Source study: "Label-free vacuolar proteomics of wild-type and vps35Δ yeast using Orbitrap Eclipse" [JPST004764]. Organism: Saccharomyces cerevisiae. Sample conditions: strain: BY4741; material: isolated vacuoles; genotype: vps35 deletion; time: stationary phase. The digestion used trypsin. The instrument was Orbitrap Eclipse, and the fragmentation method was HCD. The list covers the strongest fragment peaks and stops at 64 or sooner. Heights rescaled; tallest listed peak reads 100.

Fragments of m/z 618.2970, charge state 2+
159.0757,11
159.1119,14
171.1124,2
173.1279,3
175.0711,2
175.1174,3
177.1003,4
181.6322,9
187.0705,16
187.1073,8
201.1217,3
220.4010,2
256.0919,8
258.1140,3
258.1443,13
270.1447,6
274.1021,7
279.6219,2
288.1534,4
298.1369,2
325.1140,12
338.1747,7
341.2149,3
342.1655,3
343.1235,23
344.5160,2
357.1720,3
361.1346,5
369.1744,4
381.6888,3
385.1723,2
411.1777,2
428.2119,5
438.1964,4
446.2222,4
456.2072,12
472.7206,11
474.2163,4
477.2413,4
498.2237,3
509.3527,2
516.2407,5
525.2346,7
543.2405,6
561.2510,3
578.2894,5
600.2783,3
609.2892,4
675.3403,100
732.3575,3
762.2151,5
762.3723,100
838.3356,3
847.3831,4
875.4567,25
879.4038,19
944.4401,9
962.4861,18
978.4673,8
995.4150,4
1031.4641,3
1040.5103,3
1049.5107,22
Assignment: DASSLSPTSAGSR, high, 99%
Modified residues: none
Elemental formula: C48H82N16O22
Calculated monoisotopic mass: 1234.5790 Da
Backbone bonds with an ion: 8 of 12
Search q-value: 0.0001
Protein: Bromodomain-containing factor 1 (BDF1, P35817)
Position in protein: 610-622
Organism: Saccharomyces cerevisiae
Labelled peaks:
159.08  a2
173.13  int. SL-CO
175.07  int. SS
175.12  y1
187.07  b2
201.12  int. SL
256.09  b3-H2O
270.14  int. SSL-H2O
274.10  b3
288.15  int. SSL
338.17  y7²⁺
343.12  b4-H2O
361.13  b4
381.69  y8²⁺
446.22  a5
456.21  b5-H2O
474.22  b5
477.24  y5
543.24  b6-H2O
561.25  b6
578.29  y6
609.29  precursor-H2O²⁺
675.34  y7
762.37  y8
875.46  y9
962.49  y10
1049.51  y11